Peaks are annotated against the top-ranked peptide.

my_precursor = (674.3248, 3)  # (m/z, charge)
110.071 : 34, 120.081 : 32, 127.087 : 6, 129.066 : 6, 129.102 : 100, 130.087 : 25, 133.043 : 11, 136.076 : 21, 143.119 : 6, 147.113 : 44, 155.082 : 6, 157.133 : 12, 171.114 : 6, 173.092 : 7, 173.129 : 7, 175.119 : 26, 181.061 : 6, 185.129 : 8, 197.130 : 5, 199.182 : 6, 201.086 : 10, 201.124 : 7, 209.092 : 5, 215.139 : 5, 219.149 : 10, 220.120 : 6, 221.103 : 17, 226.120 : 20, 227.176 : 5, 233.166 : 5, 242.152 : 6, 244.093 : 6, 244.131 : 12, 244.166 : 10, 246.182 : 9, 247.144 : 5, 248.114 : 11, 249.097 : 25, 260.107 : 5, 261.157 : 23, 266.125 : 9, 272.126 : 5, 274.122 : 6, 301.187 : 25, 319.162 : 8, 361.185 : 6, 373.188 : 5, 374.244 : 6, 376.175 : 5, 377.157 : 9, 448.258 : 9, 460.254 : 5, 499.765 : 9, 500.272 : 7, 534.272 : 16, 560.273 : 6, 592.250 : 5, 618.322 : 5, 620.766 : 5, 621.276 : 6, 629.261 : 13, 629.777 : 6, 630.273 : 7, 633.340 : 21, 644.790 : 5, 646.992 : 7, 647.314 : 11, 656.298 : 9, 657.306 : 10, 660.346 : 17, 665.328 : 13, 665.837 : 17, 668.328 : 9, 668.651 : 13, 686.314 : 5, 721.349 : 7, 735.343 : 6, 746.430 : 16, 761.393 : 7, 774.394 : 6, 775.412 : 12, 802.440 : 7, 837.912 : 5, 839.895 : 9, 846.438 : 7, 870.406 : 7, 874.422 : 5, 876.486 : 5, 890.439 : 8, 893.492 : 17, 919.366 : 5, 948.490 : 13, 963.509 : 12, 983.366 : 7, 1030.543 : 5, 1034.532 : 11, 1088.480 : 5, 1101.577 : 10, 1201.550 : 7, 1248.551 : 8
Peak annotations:
y1 147.11
y2 261.16
y3 374.24
y4 534.27
y5 633.34
y6 746.43
y7 893.49
b2 266.13
y1-H2O 129.10
y1-NH3 130.09
y2-NH3 244.13
b2-H2O 248.11
b2-NH3 249.10
b3-H2O 376.18
b3-NH3 377.16
b5-NH3 592.25
b8-NH3 983.37
b11-NH3++ 686.31
b12-H2O++ 735.34
parent-H2O+++ 668.33
parent-NH3+++ 668.65
imm(H) 110.07
imm(F) 120.08
imm(C(cam)) 133.04
First choice: QHQNTM(ox)EDKFIVC(cam)LNK
Estimated confidence: confident, 99%
Modified residues: oxidation on M6 and carbamidomethylation on C13 | Elemental formula: C85H137N25O28S2 | Calculated monoisotopic mass: 2019.9506 Da | Matched intensity: 42% | Cleavages seen: 8 of 15 | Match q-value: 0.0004 | Protein match: DNA-dependent protein kinase catalytic subunit (PRKDC, P78527) | Position in protein: 2351-2366 | Species: Homo sapiens | Precursor neutral mass: 2019.953 Da | Order not fixed by the main ion series: Q1-H2, Q3-K9

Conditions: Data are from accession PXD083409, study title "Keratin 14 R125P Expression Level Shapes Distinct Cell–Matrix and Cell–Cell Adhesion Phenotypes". Sample origin: Homo sapiens. Sample conditions: material: integrin adhesion complexes from keratinocytes; time: 72 h culture; extract: DTBP-crosslinked integrin adhesion complex isolation, in-gel trypsin digestion. Digest: trypsin. Spectrometer: Q Exactive HF.